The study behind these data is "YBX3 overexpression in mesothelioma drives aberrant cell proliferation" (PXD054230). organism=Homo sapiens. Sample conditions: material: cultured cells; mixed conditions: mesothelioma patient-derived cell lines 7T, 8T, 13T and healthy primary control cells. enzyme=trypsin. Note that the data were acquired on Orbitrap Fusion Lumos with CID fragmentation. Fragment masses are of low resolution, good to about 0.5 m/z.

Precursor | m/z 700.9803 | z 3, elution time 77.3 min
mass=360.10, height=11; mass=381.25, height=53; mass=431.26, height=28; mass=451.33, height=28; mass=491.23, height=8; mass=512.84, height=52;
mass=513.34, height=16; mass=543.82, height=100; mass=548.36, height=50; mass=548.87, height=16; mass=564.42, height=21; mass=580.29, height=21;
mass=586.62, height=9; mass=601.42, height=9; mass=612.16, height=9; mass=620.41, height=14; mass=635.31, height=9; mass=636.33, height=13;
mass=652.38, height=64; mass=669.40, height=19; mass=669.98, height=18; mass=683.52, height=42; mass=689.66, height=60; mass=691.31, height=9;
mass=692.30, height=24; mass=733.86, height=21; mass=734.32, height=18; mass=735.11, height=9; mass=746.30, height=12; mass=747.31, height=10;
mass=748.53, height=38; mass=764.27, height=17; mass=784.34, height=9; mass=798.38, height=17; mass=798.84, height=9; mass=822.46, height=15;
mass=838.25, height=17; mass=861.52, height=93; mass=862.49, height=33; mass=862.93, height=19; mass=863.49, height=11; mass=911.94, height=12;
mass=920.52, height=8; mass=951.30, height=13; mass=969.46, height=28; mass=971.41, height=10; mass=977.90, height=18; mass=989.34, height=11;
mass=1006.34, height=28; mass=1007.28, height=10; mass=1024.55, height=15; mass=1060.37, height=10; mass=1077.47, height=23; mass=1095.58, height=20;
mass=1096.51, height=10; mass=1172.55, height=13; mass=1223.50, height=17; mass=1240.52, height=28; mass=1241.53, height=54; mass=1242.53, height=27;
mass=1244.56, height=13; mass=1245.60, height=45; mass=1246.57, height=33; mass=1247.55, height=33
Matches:
1. (tmtpro)-WEAGIYANQEEEDNE (near certain, 99%)
Formula: C84[13C]7H130N20[15N]2O35
Explained intensity: 37%
Backbone bonds with an ion: 11 of 14
Source protein: PALM2-AKAP2 fusion protein (PALM2AKAP2, Q9Y2D5)
Position in protein: 1089-1103
Protein's organism: Homo sapiens
Observed mass: 2099.919 Da
Stretches of unproven order: A3-G4, N8-Q9, N14-E15
Matched peaks: 491.23 b1, 512.84 b6(2+), 548.36 b7(2+), 620.41 b2, 635.31 y5, 669.40 b9(2+), 733.86 b10(2+), 746.30 y6-18, 748.53 b4, 764.27 y6, 798.38 b11(2+), 861.52 b5, 862.49 b5+i, 862.93 b12(2+), 920.52 b13(2+), 989.34 y8-17, 1006.34 y8, 1007.28 y8+i, 1024.55 b6, 1077.47 y9, 1095.58 b7, 1096.51 b7+i, 1223.50 y10-17, 1240.52 y10